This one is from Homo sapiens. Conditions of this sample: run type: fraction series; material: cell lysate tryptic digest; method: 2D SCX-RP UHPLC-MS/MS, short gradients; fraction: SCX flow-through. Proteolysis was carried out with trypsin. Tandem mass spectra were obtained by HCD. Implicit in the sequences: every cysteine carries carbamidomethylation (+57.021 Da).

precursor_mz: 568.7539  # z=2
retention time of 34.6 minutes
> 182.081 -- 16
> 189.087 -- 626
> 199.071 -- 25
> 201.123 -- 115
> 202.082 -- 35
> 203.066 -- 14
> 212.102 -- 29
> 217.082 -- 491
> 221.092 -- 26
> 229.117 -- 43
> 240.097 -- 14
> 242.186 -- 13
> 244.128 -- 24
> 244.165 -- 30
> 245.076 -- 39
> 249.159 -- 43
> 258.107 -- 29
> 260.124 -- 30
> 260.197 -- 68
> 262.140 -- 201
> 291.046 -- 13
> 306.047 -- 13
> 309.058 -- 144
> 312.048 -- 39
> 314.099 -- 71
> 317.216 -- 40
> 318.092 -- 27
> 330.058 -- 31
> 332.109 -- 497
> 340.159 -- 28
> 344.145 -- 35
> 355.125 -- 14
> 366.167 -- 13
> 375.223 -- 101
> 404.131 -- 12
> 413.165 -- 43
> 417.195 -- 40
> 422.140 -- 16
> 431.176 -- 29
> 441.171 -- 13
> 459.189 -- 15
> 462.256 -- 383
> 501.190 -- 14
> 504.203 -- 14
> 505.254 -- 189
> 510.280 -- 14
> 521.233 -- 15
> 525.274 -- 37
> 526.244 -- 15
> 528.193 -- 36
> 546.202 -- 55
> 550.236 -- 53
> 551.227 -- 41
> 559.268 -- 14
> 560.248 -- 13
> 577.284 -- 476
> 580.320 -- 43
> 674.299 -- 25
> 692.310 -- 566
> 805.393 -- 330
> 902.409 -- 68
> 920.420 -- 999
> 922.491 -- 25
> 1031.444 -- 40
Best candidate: SEDLDN(deam)SIDK (99%)
Elemental formula: C45H73N11O23; Mass error: +4.5 ppm; Explained intensity: 79%; Bond coverage: 7 of 9; Source protein: Structural maintenance of chromosomes protein 3 (SMC3, Q9UQE7); Taxon: Homo sapiens; Order taken from the database: S1-E2, D9-K10
Ions assigned: 920.420 y8, 189.087 a2, 692.310 y6, 332.109 b3, 217.082 b2, 577.284 y5, 462.256 y4, 805.393 y7, 262.140 y2, 201.123 internal SI, 375.223 y3, 314.099 b3-H2O, 902.409 y8-H2O, 229.117 internal DL, 1031.444 y9-H2O, 245.076 internal ED, 344.145 internal DLD, 431.176 internal LDN(deam)S, 318.092 internal DN(deam)S, 199.071 b2-H2O, 674.299 y6-H2O, 244.128 y2-H2O, 559.268 y5-H2O, 203.066 internal N(deam)S